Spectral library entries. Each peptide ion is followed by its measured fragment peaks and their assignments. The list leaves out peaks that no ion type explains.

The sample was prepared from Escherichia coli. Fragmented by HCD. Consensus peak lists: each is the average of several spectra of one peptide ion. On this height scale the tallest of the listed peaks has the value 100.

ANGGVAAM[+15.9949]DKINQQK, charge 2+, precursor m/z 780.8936
147.11/17 "y1"
186.09/21 "b2"
258.15/21 "y2-17"
283.11/30 "b4-17"
300.13/34 "b4"
371.20/27 "a5"
382.17/27 "b5-17"
399.20/21 "b5"
517.28/24 "y4"
581.79/24 "y10^2+"
688.35/24 "y13^2+"
748.89/100 "prec-64^2+"
772.39/27 "prec-17^2+"
873.48/22 "y7"
1091.55/38 "y9"
1098.58/26 "y10-64"
1162.58/44 "y10"
1163.60/23 "y10 isotope"
Confidence: high

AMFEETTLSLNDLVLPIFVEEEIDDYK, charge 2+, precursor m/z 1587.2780
277.12/8 "int(FE)"
310.18/8 "y2"
406.16/9 "int(FEE)"
479.20/5 "b4"
540.23/8 "y4"
586.33/5 "int(PIFVE)"
608.24/7 "b5"
653.31/8 "y5"
715.37/5 "int(PIFVEE)"
782.36/9 "y6"
792.32/11 "b7-18"
905.41/14 "b8-18"
911.40/10 "y7"
923.42/6 "b8"
992.44/7 "b9-18"
1040.44/16 "y8"
1139.51/11 "y9"
1286.58/20 "y10"
1478.70/5 "y12-18"
1496.72/100 "y12"
1609.80/58 "y13"
1708.88/18 "y14"
1821.95/10 "y15"
1936.98/8 "y16"
2051.03/15 "y17"
2164.12/7 "y18"
2251.14/16 "y19"
Confidence: high